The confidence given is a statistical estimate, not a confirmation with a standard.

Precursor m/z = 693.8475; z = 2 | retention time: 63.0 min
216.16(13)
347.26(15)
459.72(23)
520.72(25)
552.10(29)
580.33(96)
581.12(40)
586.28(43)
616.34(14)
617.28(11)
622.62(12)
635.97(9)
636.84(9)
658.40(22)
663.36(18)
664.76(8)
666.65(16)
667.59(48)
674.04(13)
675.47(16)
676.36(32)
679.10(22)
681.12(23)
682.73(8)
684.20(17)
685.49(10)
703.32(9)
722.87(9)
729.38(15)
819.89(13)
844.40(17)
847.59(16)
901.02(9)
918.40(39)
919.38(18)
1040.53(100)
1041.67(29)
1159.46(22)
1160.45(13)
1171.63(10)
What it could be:
1. [Carbamidomethyl]-SAMPVDAPLC[Carbamidomethyl]LR: 0.35
Marked peaks:
216.16  b2
347.26  b3
520.72  y9^2
586.28  y10^2
658.40  y5 or b6
729.38  b7 or y6
844.40  y7
1040.53  y9
1041.67  y9 iso1
1171.63  y10

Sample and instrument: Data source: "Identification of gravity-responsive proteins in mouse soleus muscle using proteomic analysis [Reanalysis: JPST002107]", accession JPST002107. Species of origin: Mus musculus. Proteolytic enzyme: trypsin. Fragmentation was carried out by CID, with LTQ Orbitrap Elite as the instrument. MS2 resolution: low (0.5 m/z tolerance).